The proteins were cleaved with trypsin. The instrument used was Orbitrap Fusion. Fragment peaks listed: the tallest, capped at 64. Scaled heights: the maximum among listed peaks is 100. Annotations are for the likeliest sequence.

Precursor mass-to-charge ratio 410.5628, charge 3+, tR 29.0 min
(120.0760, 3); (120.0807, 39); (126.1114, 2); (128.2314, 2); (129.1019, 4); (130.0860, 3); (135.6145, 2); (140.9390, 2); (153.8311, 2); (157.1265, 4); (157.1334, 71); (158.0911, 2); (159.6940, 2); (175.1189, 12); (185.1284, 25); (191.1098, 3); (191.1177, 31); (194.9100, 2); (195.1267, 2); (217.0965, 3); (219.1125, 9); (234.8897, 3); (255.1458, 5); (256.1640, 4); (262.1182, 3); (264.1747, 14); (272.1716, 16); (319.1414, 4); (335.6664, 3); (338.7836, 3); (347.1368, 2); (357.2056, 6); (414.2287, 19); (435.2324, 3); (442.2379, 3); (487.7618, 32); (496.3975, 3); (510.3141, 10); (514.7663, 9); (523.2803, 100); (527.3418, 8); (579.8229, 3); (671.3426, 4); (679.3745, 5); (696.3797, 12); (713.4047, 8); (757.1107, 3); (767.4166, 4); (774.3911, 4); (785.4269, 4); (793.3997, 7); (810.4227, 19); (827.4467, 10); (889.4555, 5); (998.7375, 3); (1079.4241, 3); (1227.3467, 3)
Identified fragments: {"y1 +R": 175.12, "y2 +P": 272.17, "y4 +VR": 527.34, "y4 2+": 264.17, "y6 +GE": 713.40, "y6 2+": 357.21, "y7 +N": 827.45, "y7 2+": 414.23, "y8 2+ +F": 487.76, "y9 2+ +A": 523.28, "y10 2+ +L": 579.82, "b2 +AL": 185.13, "b3 +A": 256.16, "y1-NH3": 158.09, "y2-NH3": 255.15, "y4-NH3": 510.31, "y6-NH3": 696.38, "y7-NH3": 810.42, "y9-NH3 2+": 514.77, "a2": 157.13, "internal AF-CO": 191.12, "internal AF": 219.11, "internal FN": 262.12, "internal FNG": 319.14, "internal GEVR": 442.24, "imm. F": 120.08}
Best candidate: ALAFNGEVRPR (prob. 0.99)
Theoretical neutral mass: 1228.6677 Da | Precursor mass error: -0.9 ppm | Cleavages seen: 8 of 10 | Stretches of unproven order: G6-E7, V8-R9